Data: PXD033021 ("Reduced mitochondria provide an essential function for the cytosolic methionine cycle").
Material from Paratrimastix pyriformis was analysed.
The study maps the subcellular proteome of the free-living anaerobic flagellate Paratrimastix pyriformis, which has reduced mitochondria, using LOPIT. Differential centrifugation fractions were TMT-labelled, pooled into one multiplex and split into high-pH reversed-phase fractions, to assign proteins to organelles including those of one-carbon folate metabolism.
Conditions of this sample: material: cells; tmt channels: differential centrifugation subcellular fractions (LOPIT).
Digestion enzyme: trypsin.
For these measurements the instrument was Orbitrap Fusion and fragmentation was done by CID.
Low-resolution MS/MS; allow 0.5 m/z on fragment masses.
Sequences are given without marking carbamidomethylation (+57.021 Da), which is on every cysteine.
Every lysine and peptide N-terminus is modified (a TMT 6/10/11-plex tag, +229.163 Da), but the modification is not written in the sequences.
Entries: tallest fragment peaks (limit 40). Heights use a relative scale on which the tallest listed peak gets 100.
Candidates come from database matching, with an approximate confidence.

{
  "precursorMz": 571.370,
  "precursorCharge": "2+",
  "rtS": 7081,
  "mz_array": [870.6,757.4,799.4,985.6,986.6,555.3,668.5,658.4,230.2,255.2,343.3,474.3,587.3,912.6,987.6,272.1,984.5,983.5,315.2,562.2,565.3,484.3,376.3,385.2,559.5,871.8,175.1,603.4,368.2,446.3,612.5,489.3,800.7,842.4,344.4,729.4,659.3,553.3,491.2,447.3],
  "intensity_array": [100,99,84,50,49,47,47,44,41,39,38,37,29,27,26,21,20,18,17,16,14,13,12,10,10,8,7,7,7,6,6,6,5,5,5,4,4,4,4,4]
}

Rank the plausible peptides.
LMLAVIPR
Estimated probability: 99%
Also possible: none close

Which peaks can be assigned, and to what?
{"175.1": "y1 +R", "272.1": "y2 +P", "385.2": "y3 +I", "484.3": "y4 +V", "555.3": "y5 +A", "668.5": "y6 +L", "799.4": "y7 +M", "343.3": "b1 +L", "474.3": "b2 +M", "587.3": "b3 +L", "658.4": "b4 +A", "757.4": "b5 +V", "870.6": "b6 +I", "368.2": "y3-NH3", "315.2": "a1", "446.3": "a2", "559.5": "a3", "729.4": "a5", "562.2": "parent-H2O²⁺", "659.3": "b4 M+1"}

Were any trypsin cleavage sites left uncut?
None were missed.

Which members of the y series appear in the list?
y1, y2, y3, y4, y5, y6 and y7.

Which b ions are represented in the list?
b1, b2, b3, b4, b5 and b6.

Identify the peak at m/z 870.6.
m/z: 870.6 | Ion: b6 | Description: the first 6 residues (LMLAVI), charge 1+